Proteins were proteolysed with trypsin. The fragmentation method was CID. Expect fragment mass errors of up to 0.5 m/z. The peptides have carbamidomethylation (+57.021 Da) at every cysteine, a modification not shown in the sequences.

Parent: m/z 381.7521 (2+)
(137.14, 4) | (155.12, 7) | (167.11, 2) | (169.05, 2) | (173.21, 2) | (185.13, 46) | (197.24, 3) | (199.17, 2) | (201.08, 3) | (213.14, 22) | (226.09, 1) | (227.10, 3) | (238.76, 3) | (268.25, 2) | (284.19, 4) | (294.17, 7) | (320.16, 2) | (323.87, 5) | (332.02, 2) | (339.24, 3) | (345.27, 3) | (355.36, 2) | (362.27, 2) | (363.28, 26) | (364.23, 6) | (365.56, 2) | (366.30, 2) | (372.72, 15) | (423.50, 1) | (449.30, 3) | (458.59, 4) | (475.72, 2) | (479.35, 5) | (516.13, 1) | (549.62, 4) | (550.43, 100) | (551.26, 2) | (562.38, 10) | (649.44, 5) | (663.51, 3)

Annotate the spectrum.
y1-H2O	137.14
y1	155.12
a2	185.13
b2	213.14
b3	284.19
y3-H2O	362.27
y3-NH3	363.28
y3-NH3 M+1	364.23
precursor-H2O++	372.72
y4	479.35
y5	550.43
y5 M+1	551.26
y6	663.51

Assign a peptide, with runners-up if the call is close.
VIAVPQK(+8.01) - 0.98

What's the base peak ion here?
m/z 550.43 is y5: the last 5 residues (AVPQK), charge 1+.

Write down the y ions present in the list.
y1, y4, y5 and y6.

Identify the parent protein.
Leucine--tRNA ligase (leuS, A6QHU1), residues 792 to 798.

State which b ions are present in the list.
b2 and b3.